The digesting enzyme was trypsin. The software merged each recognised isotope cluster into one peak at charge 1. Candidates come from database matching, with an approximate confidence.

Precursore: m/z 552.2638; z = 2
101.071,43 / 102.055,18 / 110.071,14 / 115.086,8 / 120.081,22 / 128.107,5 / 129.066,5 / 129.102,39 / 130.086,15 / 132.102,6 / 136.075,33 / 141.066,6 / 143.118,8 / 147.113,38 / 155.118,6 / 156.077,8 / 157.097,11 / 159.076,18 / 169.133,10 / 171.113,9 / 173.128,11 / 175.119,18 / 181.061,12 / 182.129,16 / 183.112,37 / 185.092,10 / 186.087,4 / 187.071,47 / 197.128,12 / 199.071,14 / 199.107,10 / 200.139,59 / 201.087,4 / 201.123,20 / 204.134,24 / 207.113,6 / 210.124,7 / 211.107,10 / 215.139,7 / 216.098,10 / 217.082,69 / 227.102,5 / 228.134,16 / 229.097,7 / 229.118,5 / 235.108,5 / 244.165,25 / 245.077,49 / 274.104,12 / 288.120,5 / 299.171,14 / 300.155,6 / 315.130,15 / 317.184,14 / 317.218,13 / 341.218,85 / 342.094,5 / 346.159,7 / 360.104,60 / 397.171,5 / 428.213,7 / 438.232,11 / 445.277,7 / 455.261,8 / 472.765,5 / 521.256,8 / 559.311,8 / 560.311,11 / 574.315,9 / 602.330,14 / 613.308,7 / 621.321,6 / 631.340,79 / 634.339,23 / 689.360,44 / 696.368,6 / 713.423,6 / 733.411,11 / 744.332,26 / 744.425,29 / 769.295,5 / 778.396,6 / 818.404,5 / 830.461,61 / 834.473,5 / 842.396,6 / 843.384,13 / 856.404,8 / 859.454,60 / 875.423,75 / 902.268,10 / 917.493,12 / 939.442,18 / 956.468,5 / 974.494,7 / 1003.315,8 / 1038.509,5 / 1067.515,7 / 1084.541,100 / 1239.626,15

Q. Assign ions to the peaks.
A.
m/z 147.11: y1
m/z 204.13: y2
m/z 317.22: y3
m/z 445.28: y4
m/z 574.32: y5
m/z 631.34: y6
m/z 744.43: y7
m/z 859.45: y8
m/z 245.08: b2
m/z 360.10: b3
m/z 129.10: y1-H2O
m/z 130.09: y1-NH3
m/z 342.09: b3-H2O
m/z 769.30: b7-H2O
m/z 217.08: a2
m/z 299.17: int QIG
m/z 300.16: int LGE
m/z 315.13: int GEQ
m/z 428.21: int LGEQ
m/z 101.07: imm(Q)
m/z 102.06: imm(E)

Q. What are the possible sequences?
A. DEDLGEQIGK (confidence 99%)

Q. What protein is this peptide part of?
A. ubiquitinyl hydrolase 1 (LOC104231135, A0A1U7X7C3, Nicotiana sylvestris), residues 572 to 581 (not unique: other genes encoding it, 8).

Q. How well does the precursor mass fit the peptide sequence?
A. The computed m/z is 552.2644; the error is therefore -1.1 ppm.